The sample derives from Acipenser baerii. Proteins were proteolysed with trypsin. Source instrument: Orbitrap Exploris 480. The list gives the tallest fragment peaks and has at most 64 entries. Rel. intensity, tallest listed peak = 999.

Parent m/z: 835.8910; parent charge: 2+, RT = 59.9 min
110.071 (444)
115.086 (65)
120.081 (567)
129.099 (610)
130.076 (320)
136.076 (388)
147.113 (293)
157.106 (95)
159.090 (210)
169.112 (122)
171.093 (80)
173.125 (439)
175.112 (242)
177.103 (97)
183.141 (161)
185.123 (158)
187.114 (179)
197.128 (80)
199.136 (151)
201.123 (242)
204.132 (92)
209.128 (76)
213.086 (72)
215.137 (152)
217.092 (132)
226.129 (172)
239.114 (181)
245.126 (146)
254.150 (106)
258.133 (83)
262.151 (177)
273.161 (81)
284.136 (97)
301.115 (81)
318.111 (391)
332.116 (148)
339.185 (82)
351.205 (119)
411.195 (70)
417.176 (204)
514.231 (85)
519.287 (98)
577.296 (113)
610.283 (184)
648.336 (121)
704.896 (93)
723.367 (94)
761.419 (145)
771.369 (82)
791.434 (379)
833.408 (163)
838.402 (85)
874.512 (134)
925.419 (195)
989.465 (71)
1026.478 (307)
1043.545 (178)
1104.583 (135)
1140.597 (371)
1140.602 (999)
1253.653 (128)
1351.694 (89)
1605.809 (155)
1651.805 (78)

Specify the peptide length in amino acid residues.
The peptide has 16 residues.

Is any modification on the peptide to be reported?
No, none to report.

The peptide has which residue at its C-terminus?
Lysine, i.e. K.

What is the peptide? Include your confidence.
SLTDDLTSDISGDFGK
Chance of being right: 99%

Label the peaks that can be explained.
120.081 (imm(F)) | 173.125 (a2) | 1026.478 (y10) | 147.113 (y1) | 201.123 (b2) | 925.419 (y9) | 610.283 (y6) | 351.205 (y3) | 723.367 (y7) | 204.132 (y2) | 838.402 (y8) | 411.195 (y8-NH3 2+)